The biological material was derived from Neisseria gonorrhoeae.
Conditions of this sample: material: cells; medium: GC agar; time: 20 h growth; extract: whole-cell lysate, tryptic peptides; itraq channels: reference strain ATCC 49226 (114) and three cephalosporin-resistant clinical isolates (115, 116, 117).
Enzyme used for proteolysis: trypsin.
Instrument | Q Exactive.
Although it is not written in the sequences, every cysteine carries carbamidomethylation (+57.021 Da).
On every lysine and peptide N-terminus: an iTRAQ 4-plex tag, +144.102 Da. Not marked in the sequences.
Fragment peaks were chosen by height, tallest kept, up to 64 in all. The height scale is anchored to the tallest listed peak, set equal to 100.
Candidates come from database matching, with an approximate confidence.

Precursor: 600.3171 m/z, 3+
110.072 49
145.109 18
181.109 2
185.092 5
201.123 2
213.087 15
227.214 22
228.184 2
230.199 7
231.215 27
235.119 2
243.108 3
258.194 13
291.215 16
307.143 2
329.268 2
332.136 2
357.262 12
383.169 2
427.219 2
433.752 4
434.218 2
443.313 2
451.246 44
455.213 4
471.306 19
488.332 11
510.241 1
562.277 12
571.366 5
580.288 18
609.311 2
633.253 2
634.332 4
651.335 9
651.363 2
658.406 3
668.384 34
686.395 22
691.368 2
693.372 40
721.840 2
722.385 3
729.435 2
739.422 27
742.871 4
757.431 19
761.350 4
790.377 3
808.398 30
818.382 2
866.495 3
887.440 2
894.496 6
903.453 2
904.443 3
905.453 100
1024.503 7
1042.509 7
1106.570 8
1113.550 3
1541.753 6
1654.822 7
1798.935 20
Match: IVNQSAHPDLECK, probability 99%
PTMs: only the fixed ones
Molecular formula: C71[13C]6H127N21[15N]2O24S
Theoretical neutral mass: 1797.9287 Da
Share of listed intensity explained: 81%
Cleavages seen: 11 of 12
Observed mass: 1797.929 Da
Assignments:
291.215  y1
451.246  y2
580.288  y3
693.372  y4
808.398  y5
905.453  y6
1042.509  y7
1113.550  y8
721.840  y11^2+
1541.753  y12
258.194  b1
357.262  b2
471.306  b3
686.395  b5
757.431  b6
894.496  b7
1106.570  b9
434.218  y2-NH3
562.277  y3-H2O
887.440  y6-H2O
1024.503  y7-H2O
668.384  b5-H2O
739.422  b6-H2O
230.199  a1
329.268  a2
443.313  a3
729.435  a6
866.495  a7
1798.935  prec
185.092  internal PD-CO
213.087  internal PD
235.119  internal HP
243.108  internal NQ
455.213  internal PDLE
110.072  imm(H)
145.109  tag ion